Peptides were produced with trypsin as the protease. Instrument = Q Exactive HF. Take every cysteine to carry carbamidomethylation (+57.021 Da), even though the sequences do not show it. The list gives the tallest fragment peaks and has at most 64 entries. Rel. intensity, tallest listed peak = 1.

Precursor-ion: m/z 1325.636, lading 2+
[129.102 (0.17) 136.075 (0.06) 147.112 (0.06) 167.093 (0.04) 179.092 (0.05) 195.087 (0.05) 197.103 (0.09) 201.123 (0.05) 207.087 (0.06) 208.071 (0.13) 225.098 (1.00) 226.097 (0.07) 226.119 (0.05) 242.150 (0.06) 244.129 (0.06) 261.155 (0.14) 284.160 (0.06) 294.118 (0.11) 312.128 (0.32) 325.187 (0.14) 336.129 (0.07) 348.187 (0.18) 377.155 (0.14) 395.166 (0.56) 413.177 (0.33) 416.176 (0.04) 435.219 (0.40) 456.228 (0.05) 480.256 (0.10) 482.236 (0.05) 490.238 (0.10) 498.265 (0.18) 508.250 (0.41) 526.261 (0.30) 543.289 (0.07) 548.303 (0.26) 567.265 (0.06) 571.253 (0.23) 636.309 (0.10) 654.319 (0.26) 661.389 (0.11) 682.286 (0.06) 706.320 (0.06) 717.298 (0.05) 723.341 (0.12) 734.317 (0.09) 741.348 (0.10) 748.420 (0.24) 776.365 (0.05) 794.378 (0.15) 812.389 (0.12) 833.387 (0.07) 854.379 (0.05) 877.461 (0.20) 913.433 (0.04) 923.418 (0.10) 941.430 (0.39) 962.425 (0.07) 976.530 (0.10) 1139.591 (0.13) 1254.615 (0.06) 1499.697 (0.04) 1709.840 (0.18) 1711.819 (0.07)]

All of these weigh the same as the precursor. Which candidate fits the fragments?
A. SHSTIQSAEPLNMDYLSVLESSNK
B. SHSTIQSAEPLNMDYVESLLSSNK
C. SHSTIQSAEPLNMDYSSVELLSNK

B fits best.

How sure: high
Interpreted peaks: b2 = 225.098 | b4-H2O = 395.166 | b5-H2O = 508.250 | y4 = 435.219 | b9 = 941.430 | b4 = 413.177 | b3 = 312.128 | b5 = 526.261 | b6 = 654.319 | y5 = 548.303 | y7 = 748.420 | int PLNMD = 571.253 | y8 = 877.461 | y15 = 1709.840 | y3 = 348.187 | a5 = 498.265 | y1-H2O = 129.102 | b8-H2O = 794.378 | y2 = 261.155 | int PLN = 325.187 | y10 = 1139.591 | b8 = 812.389 | b7-H2O = 723.341 | b3-H2O = 294.118 | y6 = 661.389 | b7 = 741.348 | y9 = 976.530 | b9-H2O = 923.418 | b6-H2O = 636.309 | a2 = 197.103 | int PLNMDY = 734.317 | immonium Y = 136.075 | y2-NH3 = 244.129 | b2-H2O = 207.087 | int IQ = 242.150 | y11 = 1254.615 | y1 = 147.112 | int SL = 201.123 | int PLNM = 456.228 | y13 = 1499.697 | a9 = 913.433 | int QSAE = 416.176